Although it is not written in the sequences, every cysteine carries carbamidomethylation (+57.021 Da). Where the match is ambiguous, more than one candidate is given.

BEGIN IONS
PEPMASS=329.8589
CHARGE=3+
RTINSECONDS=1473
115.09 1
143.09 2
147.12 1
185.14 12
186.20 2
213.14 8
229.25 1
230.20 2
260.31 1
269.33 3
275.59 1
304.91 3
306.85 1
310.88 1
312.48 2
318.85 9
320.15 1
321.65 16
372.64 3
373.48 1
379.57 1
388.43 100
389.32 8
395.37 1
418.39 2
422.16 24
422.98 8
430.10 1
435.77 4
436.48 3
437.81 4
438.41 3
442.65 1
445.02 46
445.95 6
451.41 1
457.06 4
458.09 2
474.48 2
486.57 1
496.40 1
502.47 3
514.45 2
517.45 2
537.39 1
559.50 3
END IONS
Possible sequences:
- VITHVYQK, 0.98
Modifications: none
Elemental formula: C46H74N12O12
Theoretical neutral mass: 986.5549 Da
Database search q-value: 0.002
Source protein: L-lactate dehydrogenase (ldh, P62054)
Protein positions: 128-135
Peptide ends: one end was not made by the enzyme
Order not shown by the fragments: T3-H4, Y6-K8
Ion assignments:
438.41	y3
269.33	y4^2
388.43	y6^2
445.02	y7^2
213.14	b2
185.14	a2

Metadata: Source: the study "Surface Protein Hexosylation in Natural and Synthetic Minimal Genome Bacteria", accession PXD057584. Species listed for the study: Mycoplasmoides genitalium G37 and Mycoplasma mycoides subsp. capri str. GM12. The protease here was trypsin. Run on LTQ Orbitrap Velos Pro. The fragment scans are low resolution (about ±0.5 m/z).